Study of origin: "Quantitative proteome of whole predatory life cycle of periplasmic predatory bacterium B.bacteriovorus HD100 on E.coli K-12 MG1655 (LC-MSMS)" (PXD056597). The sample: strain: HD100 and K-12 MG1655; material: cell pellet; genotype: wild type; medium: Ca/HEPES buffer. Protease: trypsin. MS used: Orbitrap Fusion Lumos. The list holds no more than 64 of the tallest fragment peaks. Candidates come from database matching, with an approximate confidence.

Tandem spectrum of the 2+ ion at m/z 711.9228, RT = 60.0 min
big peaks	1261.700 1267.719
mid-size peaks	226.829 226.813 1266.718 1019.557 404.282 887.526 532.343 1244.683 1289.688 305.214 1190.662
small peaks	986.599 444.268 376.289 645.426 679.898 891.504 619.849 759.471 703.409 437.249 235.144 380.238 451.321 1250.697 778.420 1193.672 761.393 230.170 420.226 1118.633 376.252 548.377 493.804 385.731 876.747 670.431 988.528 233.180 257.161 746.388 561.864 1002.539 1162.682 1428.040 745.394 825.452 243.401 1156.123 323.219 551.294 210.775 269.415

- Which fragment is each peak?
  * 437.249 = y3
* 778.420 = y6
* 891.504 = y7
* 1019.557 = y8
* 404.282 = b1
* 532.343 = b2
* 645.426 = b3
* 759.471 = b4
* 887.526 = b5
* 986.599 = b6
* 257.161 = y2-17
* 420.226 = y3-17
* 761.393 = y6-17
* 1002.539 = y8-17
* 376.289 = a1
* 703.409 = precursor-17^2+
* 305.214 = whole tag

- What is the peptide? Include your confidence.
  (+304.21)-VQLNQVYVR, 99%

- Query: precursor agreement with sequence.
  Since the calculated m/z is 711.9230, the error works out to -0.3 ppm.

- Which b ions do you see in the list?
  b1, b2, b3, b4, b5 and b6.

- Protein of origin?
  Desiccation-related protein (lea, Q6MP99), residues 32 to 40.

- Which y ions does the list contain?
  y3, y6, y7 and y8.